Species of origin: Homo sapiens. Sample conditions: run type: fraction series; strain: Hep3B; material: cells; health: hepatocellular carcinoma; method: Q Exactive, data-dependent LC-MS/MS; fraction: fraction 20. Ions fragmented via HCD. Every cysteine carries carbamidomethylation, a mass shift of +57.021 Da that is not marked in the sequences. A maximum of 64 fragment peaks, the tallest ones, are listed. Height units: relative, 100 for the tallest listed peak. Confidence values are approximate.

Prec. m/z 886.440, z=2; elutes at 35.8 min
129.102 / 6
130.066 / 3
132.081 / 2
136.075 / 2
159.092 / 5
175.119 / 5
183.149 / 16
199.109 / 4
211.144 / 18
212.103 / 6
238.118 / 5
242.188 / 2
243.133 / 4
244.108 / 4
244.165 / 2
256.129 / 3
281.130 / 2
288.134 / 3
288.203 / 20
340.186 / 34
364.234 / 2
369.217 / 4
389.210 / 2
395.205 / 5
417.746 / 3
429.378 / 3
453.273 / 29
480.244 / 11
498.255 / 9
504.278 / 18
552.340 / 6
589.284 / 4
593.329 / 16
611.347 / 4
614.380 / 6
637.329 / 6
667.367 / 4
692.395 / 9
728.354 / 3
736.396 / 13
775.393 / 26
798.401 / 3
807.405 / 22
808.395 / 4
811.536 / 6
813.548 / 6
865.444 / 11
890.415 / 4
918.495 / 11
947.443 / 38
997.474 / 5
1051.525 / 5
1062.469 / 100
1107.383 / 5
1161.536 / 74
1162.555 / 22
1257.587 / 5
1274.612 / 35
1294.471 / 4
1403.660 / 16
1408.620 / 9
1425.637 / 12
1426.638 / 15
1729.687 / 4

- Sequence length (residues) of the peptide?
  17 residues.

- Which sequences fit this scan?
  GTPLELVN(+0.98)GDGVDSEIR [firm, 99%]

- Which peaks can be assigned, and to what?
  m/z 175.119: y1+
m/z 183.149: int(PL-CO)
m/z 199.109: int(TP)
m/z 211.144: int(PL)
m/z 238.118: b3-H2O+
m/z 243.133: int(LE)
m/z 256.129: b3+
m/z 288.203: y2+
m/z 340.186: int(PLE)
m/z 369.217: b4+
m/z 453.273: int(PLEL)
m/z 480.244: b5-H2O+
m/z 498.255: b5+
m/z 504.278: y4+
m/z 552.340: int(PLELV)
m/z 593.329: b6-H2O+
m/z 611.347: b6+
m/z 667.367: int(PLELVN(+0.98))
m/z 692.395: b7-H2O+
m/z 775.393: y7+
m/z 798.401: y15-H2O++
m/z 807.405: y15++
m/z 890.415: y8+
m/z 947.443: y9+
m/z 997.474: b10+
m/z 1062.469: y10+
m/z 1161.536: y11+
m/z 1257.587: y12-NH3+
m/z 1274.612: y12+
m/z 1403.660: y13+

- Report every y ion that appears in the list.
  y1, y2, y4, y7, y8, y9, y10, y11, y12, y13 and y15.